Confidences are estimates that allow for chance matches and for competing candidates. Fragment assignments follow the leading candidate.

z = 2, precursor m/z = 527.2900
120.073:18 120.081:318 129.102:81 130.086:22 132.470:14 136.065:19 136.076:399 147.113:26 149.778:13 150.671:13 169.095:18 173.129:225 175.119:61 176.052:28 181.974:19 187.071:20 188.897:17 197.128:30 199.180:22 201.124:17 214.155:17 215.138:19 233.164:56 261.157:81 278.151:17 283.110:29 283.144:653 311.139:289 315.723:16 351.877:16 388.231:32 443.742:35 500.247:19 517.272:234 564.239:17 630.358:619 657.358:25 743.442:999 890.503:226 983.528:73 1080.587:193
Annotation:
175.119	y1 +R
388.231	y3 +NV
517.272	y4 +E
630.358	y5 +L
743.442	y6 +I
890.503	y7 +F
311.139	b2 +YF
500.247	y4-NH3
283.144	a2
120.081	Imm-F
136.076	Imm-Y
Best candidate: YFILENVR, 99%
Monoisotopic mass: 1052.5655 Da; Intensity explained: 76%; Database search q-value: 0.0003; Observed mass: 1052.565 Da

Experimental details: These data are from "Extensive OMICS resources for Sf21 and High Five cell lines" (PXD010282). Species in the dataset: Spodoptera frugiperda and Trichoplusia ni. The sample: strain: High Five; material: cells; extract: tryptic peptides, high pH reversed-phase prefractionated; method: MaxQuant Andromeda peak list, HCD FTMS. The digest was prepared with trypsin. Peaks come from MaxQuant's processed lists, in which most multiply charged fragments are given as 1+.